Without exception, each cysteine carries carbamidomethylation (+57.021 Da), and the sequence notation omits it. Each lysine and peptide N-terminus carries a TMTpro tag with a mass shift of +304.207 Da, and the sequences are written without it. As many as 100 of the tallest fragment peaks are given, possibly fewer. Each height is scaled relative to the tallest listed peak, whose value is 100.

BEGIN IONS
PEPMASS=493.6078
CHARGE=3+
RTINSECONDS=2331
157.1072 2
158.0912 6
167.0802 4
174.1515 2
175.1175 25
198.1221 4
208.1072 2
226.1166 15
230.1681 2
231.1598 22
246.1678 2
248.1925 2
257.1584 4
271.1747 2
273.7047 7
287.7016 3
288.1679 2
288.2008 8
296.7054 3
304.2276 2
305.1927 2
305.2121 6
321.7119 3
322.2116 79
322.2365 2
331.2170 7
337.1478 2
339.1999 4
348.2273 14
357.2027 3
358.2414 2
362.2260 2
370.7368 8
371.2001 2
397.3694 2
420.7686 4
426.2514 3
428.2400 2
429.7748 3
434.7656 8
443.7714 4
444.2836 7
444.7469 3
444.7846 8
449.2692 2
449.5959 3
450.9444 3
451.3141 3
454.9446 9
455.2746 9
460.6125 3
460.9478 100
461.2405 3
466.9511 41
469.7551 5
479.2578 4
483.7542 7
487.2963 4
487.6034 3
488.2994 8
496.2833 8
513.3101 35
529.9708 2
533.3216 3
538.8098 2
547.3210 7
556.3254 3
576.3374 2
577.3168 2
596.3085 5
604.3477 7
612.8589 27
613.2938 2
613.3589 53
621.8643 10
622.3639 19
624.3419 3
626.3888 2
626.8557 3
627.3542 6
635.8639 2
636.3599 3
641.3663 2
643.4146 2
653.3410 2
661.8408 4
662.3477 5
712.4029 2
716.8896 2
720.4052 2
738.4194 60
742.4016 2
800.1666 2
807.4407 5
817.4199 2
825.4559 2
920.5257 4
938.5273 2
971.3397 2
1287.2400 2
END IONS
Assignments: y1 +R = 175.1175, y2 +I = 288.2008, y4 +PQ = 513.3101, y4^2 = 257.1584, y5 +Q = 641.3663, y6 +P = 738.4194, b1^2 +R = 231.1598, b2^2 +L = 287.7016, b3^2 +S(+79.97) = 371.2001, b5^2 +PQ = 483.7542, b7^2 +PQ = 596.3085, y1-H2O = 157.1072, y1-NH3 = 158.0912, y2-NH3 = 271.1747, y4-NH3 = 496.2833, y5-NH3 = 624.3419, y7-H3PO4 = 807.4407, y8-H3PO4 = 920.5257, b3-H3PO4 = 643.4146, b3-H3PO4^2 = 322.2116, b4-H3PO4^2 = 370.7368, b5-H3PO4^2 = 434.7656, b7-H3PO4^2 = 547.3210, prec-H3PO4^3 = 460.9478, prec-H2O^3 = 487.6034, int PQ-CO = 198.1221, int PQ = 226.1166, int PQI = 339.1999, intact tag = 305.2121
First choice: RLS(+79.97)PQPQIR
Reliability: confident, 99%
PTMs: phosphorylation on S3
Formula: C55[13C]7H109N18[15N]2O19P
Calculated mass: 1477.8091 Da
Error: -5.1 ppm
Matched intensity: 54%
Cleavages seen: 7 of 8
Organism: Homo sapiens
Neutral mass: 1477.802 Da

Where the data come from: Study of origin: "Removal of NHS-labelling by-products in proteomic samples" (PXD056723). Species in the dataset: Homo sapiens and Bos taurus. Recorded for this sample: strain: Expi293; material: cell line tryptic peptides; treatment: pooled quench conditions; extract: phosphopeptide enriched (Zr IMAC); pooled channels: Tris, hydroxylamine, methylamine quench. The proteins were cleaved with trypsin. Instrument: Orbitrap Ascend; fragmentation: HCD.